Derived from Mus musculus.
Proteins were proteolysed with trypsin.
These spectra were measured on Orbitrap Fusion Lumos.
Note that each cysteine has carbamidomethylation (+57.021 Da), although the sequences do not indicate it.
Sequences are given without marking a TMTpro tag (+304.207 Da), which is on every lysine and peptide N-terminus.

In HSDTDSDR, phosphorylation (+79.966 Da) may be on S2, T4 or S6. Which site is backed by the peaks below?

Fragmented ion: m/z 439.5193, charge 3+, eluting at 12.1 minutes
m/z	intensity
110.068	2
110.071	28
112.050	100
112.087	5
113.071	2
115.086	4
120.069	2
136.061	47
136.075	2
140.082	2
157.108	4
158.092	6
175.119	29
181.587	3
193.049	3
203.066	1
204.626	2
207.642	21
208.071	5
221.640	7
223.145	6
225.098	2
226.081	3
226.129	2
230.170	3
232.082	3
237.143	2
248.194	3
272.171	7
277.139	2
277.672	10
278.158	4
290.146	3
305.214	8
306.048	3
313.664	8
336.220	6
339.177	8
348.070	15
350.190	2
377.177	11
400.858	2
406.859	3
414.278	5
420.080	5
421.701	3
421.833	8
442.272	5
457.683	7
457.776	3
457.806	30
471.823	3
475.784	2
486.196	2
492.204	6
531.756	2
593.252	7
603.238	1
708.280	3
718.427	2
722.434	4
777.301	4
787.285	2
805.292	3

The ion evidence from y5 at 593.252 and y6 at 708.280 matches a modified S2 and not a modification on T4. The modification must be on S2, not on S6, to fit y3 at 377.177, y4 at 492.204 and y5 at 593.252. It is on S2, making the peptide HS[+79.9663]DTDSDR.

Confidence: firm
Fragment annotation: 110.071 = imm(H), 112.087 = imm(R-NH3), 157.108 = y1-H2O, 158.092 = y1-NH3, 175.119 = y1, 221.640 = b1^2+, 290.146 = y2, 305.214 = tag ion, 313.664 = b3-H3PO4^2+, 377.177 = y3, 406.859 = parent-H3PO4^3+, 414.278 = a1, 421.701 = b5-H3PO4^2+, 442.272 = b1, 492.204 = y4, 593.252 = y5, 708.280 = y6, 777.301 = y7-H3PO4